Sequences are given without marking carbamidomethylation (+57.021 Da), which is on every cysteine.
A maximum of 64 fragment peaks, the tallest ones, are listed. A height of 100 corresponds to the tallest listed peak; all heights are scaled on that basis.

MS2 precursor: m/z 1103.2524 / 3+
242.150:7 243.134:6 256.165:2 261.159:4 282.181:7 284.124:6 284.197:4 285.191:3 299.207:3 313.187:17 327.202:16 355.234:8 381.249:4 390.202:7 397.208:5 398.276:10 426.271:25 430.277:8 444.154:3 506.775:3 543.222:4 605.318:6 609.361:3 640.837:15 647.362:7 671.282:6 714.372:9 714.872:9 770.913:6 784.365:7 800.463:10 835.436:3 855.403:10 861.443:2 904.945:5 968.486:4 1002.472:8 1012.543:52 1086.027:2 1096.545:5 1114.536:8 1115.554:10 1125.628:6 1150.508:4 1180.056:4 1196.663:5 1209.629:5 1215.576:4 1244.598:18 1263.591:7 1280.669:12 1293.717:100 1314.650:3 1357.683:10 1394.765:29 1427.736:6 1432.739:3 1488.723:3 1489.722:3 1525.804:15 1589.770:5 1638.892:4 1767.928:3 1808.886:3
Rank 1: VAAALPGCEVQLAFLELMTPALPDALADLAAR
Estimated confidence: confident
Mods: only the fixed ones
Elemental formula: C148H243N37O44S2
Theoretical neutral mass: 3306.7356 Da
Precursor mass error: -0.1 ppm
Intensity explained: 68%
Backbone bonds with an ion: 18 of 31
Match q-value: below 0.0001
From protein: Cobalamin biosynthesis CbiX protein (cbiX, Q0K7F2)
Residues: 31-62
Protein's organism: Cupriavidus necator
Order not shown by the fragments: V1-A3, P6-V10, P23-D24, A25-D28, L29-R32
Identified fragments:
242.150 b3
243.134 LE internal
256.165 AAL internal
261.159 FL internal
282.181 ALP internal
284.124 PDA internal
285.191 a4
313.187 b4
327.202 AAAL internal
390.202 FLE internal
397.208 ALPD internal
398.276 a5
426.271 b5
430.277 y4
444.154 PGCE internal
506.775 y10++
543.222 PGCEV internal
647.362 y13++
671.282 PGCEVQ internal
800.463 y8
968.486 b10
1012.543 y10
1096.545 b11
1125.628 y11
1196.663 y12
1209.629 b12
1280.669 b13
1293.717 y13
1394.765 y14
1427.736 b14
1432.739 y27-H2O++
1525.804 y15
1638.892 y16
1767.928 y17

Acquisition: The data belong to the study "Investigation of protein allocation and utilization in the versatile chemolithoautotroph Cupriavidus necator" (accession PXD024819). Biological source: Cupriavidus necator H16. Digestion of the proteins employed trypsin. The instrument in this experiment was Q Exactive HF; ions were fragmented by HCD.